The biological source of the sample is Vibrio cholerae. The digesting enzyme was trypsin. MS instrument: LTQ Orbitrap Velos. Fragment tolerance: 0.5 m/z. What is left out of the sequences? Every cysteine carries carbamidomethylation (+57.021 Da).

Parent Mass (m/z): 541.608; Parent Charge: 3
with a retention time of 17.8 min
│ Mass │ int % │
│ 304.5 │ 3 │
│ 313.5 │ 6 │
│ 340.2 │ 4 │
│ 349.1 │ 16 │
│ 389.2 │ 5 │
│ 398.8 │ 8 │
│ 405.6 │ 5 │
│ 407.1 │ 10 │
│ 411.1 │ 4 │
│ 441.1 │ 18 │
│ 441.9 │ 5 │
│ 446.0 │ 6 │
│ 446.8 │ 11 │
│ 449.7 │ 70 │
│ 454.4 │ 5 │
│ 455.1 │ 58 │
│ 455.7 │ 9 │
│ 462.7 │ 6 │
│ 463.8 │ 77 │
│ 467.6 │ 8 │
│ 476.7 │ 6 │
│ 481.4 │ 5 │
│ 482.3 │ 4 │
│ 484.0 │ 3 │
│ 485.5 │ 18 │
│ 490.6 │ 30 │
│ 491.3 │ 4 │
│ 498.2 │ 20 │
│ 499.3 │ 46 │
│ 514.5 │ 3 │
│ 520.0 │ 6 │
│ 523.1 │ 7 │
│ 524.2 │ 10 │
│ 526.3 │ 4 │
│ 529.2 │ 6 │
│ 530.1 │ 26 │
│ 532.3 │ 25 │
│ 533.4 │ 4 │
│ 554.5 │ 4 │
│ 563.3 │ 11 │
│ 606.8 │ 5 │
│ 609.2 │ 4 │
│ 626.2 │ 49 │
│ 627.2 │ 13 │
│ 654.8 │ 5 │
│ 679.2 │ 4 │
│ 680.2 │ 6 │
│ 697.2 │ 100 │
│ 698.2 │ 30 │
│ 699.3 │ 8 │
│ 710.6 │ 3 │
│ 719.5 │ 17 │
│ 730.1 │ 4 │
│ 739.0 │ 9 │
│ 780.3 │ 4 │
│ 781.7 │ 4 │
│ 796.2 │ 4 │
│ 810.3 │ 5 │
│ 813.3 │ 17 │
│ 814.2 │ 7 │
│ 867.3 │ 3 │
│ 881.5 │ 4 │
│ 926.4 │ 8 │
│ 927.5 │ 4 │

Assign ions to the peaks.
- y6^2, 349.1
- y7^2, 405.6
- b7^2, 407.1
- b8-H2O^2 or b8-NH3^2, 455.1
- y8^2, 462.7
- b8^2, 463.8
- y4, 498.2
- b9^2, 499.3
- b10^2, 563.3
- b11^2, 606.8
- y5, 626.2
- y5 13C, 627.2
- y11^2, 654.8
- y6, 697.2
- y6 13C, 698.2
- y12^2, 719.5
- b13^2, 739.0
- y7, 810.3
- b7, 813.3
- b7 13C, 814.2
- b8, 926.4
- b8 13C, 927.5

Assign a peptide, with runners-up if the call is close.
1. ANERIDNIAQSYTK - 99%

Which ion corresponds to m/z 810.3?
The m/z 810.3 peak is y7, meaning the last 7 residues (IAQSYTK), charge 1+.